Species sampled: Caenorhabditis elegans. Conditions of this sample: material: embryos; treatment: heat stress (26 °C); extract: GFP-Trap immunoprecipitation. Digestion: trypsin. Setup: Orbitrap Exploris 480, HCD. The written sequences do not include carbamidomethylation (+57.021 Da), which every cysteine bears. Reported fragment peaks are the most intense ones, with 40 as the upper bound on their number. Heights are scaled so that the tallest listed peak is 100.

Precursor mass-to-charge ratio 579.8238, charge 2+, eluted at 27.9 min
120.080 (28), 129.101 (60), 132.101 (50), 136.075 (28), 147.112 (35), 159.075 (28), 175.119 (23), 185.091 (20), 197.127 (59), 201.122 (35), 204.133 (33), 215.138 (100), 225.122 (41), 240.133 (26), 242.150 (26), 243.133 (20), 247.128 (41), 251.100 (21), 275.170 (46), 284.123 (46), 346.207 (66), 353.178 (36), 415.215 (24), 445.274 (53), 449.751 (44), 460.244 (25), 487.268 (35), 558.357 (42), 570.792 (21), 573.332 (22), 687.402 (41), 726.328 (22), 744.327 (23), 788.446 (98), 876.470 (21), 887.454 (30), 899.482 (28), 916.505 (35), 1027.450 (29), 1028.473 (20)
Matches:
- ELQTEIVAAGK 0.99
Precursor error: +3.3 ppm | Intensity explained: 54% | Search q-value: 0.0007 | Precursor neutral mass: 1157.633 Da | Residues whose order the peaks leave open: E1-L2
Assignments:
- 215.138: a2
- 788.446: y8
- 346.207: y4
- 129.101: y1-H2O
- 445.274: y5
- 275.170: y3
- 449.751: y9-H2O^2
- 558.357: y6
- 687.402: y7
- 225.122: b2-H2O
- 353.178: b3-H2O
- 147.112: y1
- 916.505: y9
- 204.133: y2
- 899.482: y9-NH3
- 242.150: LQ internal
- 243.133: b2